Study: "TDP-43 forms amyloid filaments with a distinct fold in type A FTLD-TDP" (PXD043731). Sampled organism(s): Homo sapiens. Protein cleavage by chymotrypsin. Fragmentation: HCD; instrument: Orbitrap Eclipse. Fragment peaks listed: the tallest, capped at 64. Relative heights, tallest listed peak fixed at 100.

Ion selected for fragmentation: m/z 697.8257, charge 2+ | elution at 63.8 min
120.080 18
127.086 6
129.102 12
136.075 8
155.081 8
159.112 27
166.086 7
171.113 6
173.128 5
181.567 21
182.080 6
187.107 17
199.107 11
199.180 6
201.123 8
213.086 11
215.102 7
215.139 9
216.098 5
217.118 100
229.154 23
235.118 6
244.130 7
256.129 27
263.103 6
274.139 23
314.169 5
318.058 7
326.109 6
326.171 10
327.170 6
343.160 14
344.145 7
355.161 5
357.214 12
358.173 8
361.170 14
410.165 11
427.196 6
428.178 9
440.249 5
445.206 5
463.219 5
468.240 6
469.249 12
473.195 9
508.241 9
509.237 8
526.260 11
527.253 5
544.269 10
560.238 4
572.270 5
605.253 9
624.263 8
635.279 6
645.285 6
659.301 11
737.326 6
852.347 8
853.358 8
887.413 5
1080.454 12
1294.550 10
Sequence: SVGSNVDIDFSGPT
Certainty: high, 99%
Alternatives: none found
Mods: none
Calculated mass: 1393.6361 Da
Error: +0.5 ppm
Intensity explained: 55%
Backbone bonds with an ion: 9 of 13
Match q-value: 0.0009
Protein: Non-selective voltage-gated ion channel VDAC3 (VDAC3, Q9Y277)
Cleavage: one end was not made by the enzyme
Residues whose order the peaks leave open: S1-V2, S4-N5, I8-D9, P13-T14
Fragment ions: 217.12 (y2 +PT); 274.14 (y3 +G); 361.17 (y4 +S); 508.24 (y5 +F); 187.11 (b2 +SV); 244.13 (b3 +G); 445.21 (b5 +SN); 544.27 (b6 +V); 659.30 (b7 +D); 887.41 (b9 +ID); 199.11 (y2-H2O); 256.13 (y3-H2O); 343.16 (y4-H2O); 605.25 (y6-H2O); 427.20 (b5-H2O); 428.18 (b5-NH3); 526.26 (b6-H2O); 527.25 (b6-NH3); 159.11 (a2); 127.09 (int. GP-CO); 155.08 (int. GP); 215.10 (int. VD); 263.10 (int. DF); 344.15 (int. DID); 358.17 (int. VGSN); 463.22 (int. IDFS); 120.08 (immonium F)